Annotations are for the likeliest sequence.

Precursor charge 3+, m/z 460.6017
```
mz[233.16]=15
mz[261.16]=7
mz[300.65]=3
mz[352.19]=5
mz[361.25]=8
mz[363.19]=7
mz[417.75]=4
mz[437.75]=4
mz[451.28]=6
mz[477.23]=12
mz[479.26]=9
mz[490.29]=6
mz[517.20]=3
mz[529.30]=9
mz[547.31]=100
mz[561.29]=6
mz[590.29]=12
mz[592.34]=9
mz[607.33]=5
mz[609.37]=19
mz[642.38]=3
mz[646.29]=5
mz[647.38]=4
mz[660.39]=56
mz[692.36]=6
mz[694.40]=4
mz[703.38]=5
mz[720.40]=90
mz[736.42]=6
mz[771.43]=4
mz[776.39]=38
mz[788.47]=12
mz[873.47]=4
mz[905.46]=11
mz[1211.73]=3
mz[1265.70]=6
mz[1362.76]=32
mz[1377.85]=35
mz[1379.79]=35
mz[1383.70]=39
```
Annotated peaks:
547.31  y4+
720.40  b6+
660.39  y5+
1379.79  precursor+
592.34  b5+
529.30  y4-H2O+
479.26  b4+
361.25  y2+
451.28  y7++
490.29  y3+
352.19  b6-NH3++
703.38  b6-NH3+
873.47  b8-NH3+
771.43  y6-NH3+
642.38  y5-H2O+
Proposed sequence: LLHDLQIGEK[+86.0368]K
Assignment confidence: very likely, 90%
Competing matches: -
Theoretical neutral mass: 1378.7820 Da
Mass error: +0.9 ppm
Explained intensity: 54%
Backbone bonds with an ion: 6 of 10
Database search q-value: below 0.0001
Source protein: RNA-binding protein 25 (Rbm25, B2RY56)
Residues: 146-156
Taxon: Mus musculus
Observed mass: 1378.783 Da

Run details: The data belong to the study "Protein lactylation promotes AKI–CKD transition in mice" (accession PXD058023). The origin of the sample is Mus musculus. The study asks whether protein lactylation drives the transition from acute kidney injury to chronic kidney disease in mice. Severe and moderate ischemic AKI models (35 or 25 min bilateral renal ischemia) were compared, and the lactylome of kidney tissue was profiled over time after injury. Conditions of this sample: material: kidney. The protease used was trypsin. The instrument used was timsTOF Pro. Where isotope peaks gave a fragment's charge, it was converted to its singly charged m/z.